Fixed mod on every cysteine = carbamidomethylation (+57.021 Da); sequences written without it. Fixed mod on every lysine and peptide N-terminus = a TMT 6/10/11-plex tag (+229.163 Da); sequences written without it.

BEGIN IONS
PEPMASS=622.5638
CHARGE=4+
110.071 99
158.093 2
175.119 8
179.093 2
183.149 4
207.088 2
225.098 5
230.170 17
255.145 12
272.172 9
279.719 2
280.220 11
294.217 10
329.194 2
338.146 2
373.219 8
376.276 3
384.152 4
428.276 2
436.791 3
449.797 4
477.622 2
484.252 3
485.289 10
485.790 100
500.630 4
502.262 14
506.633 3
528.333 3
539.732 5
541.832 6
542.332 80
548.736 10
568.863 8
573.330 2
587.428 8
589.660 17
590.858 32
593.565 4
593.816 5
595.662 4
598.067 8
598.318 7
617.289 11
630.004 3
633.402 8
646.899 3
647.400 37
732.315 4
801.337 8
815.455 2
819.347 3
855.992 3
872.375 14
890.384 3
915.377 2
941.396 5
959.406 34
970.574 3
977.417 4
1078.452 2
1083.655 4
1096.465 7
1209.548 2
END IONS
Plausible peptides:
  KPGGGDLPLHS[Phospho]ASDDETPR (75%)
  KPGGGDLPLHSAS[Phospho]DDETPR (25%)
Labelled peaks under the best match:
110.07	H immonium
158.09	y1-17
175.12	y1
230.17	tag ion
255.15	y2-17
272.17	y2
294.22	b1^2+
373.22	y3
384.15	int. PGGGD
428.28	b5^2+
477.62	b10^3+
484.25	y4-18
485.79	b6^2+
502.26	y4
542.33	b7^2+
548.74	y10-98^2+
587.43	b1
590.86	b8^2+
598.07	parent-98^4+
598.32	parent-98^4+ isotope
617.29	y5
647.40	b9^2+
732.32	y6
801.34	y7-18
819.35	y7
872.38	y8-18
890.38	y8
959.41	y9-98
970.57	b6
1083.66	b7
1096.47	y10-98
1209.55	y11-98

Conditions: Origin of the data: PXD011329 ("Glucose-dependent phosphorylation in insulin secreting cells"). The sample derives from Rattus norvegicus. Sample conditions: strain: INS-1E; material: cell lysate; medium: Krebs-Ringer bicarbonate HEPES buffer; extract: TiO2 phosphopeptide-enriched; multiplexed conditions: high glucose 16.7 mM and low glucose 2.5 mM at 5, 30 and 60 min. The proteins had been digested by trypsin. The spectra were recorded on LTQ Orbitrap Elite.